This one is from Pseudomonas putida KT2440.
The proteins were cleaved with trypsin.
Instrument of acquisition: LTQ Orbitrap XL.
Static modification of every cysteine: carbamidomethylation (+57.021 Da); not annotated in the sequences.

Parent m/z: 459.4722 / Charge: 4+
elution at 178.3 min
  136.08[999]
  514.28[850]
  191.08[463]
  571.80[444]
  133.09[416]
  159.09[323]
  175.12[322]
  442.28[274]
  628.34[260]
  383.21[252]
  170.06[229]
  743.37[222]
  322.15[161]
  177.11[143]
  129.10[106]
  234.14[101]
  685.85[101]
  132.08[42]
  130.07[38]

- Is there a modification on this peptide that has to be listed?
  No.

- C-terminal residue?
  Arginine, i.e. R.

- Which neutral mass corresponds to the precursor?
  Applying (m/z − 1.00728) × 4 yields 1833.860 Da.

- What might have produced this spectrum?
  YWDDLDIRFPMAHR 0.99

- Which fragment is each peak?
  imm Y 136.08, imm W 159.09, y1 175.12, a2 322.15, y3 383.21, y8 2+ 514.28, y9 2+ 571.80, y10 2+ 628.34, y11 2+ 685.85, y12 2+ 743.37

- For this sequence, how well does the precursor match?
  That is an error of -1.3 ppm, since the calculated m/z is 459.4728.

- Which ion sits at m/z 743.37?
  The signal at m/z 743.37 corresponds to y12 2+, namely the last 12 residues (DDLDIRFPMAHR), charge 2+.